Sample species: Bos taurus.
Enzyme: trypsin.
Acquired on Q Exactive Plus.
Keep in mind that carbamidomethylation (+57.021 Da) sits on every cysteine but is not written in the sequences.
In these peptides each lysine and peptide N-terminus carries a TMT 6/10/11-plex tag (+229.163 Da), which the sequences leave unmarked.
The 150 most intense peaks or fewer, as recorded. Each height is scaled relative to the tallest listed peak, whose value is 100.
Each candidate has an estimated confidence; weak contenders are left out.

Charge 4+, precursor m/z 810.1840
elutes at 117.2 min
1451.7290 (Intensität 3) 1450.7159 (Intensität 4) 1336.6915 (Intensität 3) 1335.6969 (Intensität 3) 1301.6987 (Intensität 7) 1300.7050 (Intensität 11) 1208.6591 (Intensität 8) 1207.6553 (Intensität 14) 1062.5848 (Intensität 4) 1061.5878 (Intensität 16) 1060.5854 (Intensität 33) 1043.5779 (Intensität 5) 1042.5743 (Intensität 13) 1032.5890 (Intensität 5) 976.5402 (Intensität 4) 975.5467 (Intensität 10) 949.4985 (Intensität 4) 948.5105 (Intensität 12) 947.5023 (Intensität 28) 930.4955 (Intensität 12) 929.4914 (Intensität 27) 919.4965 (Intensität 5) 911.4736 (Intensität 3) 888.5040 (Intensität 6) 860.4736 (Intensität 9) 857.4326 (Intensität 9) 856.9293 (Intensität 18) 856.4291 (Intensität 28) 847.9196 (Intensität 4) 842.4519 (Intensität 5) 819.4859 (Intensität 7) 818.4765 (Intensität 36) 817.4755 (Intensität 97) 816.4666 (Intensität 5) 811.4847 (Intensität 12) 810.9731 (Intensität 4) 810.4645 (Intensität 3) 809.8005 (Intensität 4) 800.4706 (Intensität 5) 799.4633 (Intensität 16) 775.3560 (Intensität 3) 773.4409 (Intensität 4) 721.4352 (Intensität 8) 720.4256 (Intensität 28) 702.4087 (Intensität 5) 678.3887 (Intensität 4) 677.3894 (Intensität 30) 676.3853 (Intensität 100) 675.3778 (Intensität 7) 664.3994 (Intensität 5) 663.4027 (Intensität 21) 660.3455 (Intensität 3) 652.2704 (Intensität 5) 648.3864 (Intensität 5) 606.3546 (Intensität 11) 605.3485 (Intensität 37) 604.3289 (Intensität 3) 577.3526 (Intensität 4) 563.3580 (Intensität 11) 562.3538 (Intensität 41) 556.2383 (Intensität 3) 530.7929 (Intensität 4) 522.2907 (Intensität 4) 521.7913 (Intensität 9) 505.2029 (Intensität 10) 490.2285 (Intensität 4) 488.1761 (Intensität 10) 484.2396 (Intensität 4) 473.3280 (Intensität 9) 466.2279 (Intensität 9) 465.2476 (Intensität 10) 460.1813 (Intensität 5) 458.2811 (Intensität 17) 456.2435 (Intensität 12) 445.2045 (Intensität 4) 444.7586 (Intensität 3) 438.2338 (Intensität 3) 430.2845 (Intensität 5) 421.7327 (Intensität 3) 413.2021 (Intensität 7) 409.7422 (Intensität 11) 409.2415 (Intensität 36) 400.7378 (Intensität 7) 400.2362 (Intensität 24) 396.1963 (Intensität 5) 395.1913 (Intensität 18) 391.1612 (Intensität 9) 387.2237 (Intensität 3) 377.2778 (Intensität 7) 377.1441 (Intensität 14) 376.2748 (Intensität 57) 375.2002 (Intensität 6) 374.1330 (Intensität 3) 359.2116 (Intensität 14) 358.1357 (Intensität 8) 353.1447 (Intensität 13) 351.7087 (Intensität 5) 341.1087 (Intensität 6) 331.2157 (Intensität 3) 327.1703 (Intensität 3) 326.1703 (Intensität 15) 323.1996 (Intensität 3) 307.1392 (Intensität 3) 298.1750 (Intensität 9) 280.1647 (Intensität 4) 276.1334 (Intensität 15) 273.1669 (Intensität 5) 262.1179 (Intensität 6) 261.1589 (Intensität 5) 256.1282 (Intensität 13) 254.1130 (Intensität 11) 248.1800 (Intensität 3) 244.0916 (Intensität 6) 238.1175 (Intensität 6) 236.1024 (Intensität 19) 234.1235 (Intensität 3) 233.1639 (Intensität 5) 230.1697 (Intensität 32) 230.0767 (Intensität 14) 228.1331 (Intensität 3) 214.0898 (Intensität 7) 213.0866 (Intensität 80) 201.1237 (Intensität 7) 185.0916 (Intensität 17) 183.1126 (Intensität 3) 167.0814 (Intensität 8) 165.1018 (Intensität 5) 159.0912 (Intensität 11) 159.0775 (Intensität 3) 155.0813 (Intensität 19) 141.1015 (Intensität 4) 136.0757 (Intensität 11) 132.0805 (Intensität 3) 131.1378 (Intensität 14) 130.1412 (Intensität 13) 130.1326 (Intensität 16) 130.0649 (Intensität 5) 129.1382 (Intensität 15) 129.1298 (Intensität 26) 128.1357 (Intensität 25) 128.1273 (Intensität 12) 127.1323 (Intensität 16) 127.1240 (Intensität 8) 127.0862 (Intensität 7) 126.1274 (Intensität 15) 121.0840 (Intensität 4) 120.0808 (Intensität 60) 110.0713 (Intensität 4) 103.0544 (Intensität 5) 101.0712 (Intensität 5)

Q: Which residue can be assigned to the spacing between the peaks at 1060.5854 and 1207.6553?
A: Here the gap is 147.0699, a match for phenylalanine (F) with its residue mass of 147.0684.

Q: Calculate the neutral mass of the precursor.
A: 3236.707 Da, where the mass equals 4 times (m/z − 1.00728).

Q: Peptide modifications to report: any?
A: No.

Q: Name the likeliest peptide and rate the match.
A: EVFAPSSIFQDNFLIPDISAPGTWK (confidence 0.99)

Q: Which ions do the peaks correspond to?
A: y1 +K 376.2748 | y2 +W 562.3538 | y3 +T 663.4027 | y4 +G 720.4256 | y5 +P 817.4755 | y5^2 409.2415 | y6 +A 888.5040 | y6^2 444.7586 | y7 +S 975.5467 | y10 +PDI 1300.7050 | b1 +E 359.2116 | b2 +V 458.2811 | b3 +F 605.3485 | b4 +A 676.3853 | b5 +P 773.4409 | b6 +S 860.4736 | b7 +S 947.5023 | b8 +I 1060.5854 | b9 +F 1207.6553 | y2-17^2 273.1669 | y3-18^2 323.1996 | y4-18 702.4087 | y4-18^2 351.7087 | y5-18 799.4633 | y5-18^2 400.2362 | b6-18 842.4519 | b7-18 929.4914 | b8-18 1042.5743 | a1 331.2157 | a2 430.2845 | a3 577.3526 | a4 648.3864 | a8 1032.5890 | internal PG-28 127.0862 | internal PG 155.0813 | internal SA 159.0775 | internal PS-18 167.0814 | internal SI-18 183.1126 | internal PS 185.0916 | internal SI 201.1237 | internal PD 213.0866 | internal DN 230.0767 | internal IF-28 233.1639 | internal NF-28 234.1235 | internal APS-18 238.1175 | internal QD 244.0916 | internal APS 256.1282 | internal IF 261.1589 | internal NF 262.1179 | internal FQ 276.1334 | internal IPD 326.1703 | internal QDN 358.1357 | internal NFL 375.2002 | internal DNF 377.1441 | internal FQD 391.1612 | internal PDIS 413.2021 | internal PDISA 484.2396 | internal DNFL 490.2285 | internal FQDN 505.2029 | imm. Q 101.0712 | imm. F 120.0808 | imm. W 159.0912 | whole tag 230.1697 | reporter ion 126.1274 | reporter ion 127.1240 | reporter ion 127.1323 | reporter ion 128.1273 | reporter ion 128.1357 | reporter ion 129.1298 | reporter ion 129.1382 | reporter ion 130.1326 | reporter ion 130.1412 | reporter ion 131.1378 | imm. F isotope 121.0840 | internal PD isotope 214.0898 | internal IPD isotope 327.1703 | y1 isotope 377.2778 | y5-18^2 isotope 400.7378 | y5^2 isotope 409.7422 | y2 isotope 563.3580 | b3 isotope 606.3546 | b4 isotope 677.3894 | b4 2nd isotope 678.3887 | y4 isotope 721.4352 | y5-18 isotope 800.4706 | y5 isotope 818.4765 | y5 2nd isotope 819.4859 | b7-18 isotope 930.4955 | b7 isotope 948.5105 | b8-18 isotope 1043.5779 | b8 isotope 1061.5878 | b8 2nd isotope 1062.5848 | b9 isotope 1208.6591 | y10 isotope 1301.6987

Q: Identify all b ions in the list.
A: b1, b2, b3, b4, b5, b6, b7, b8 and b9.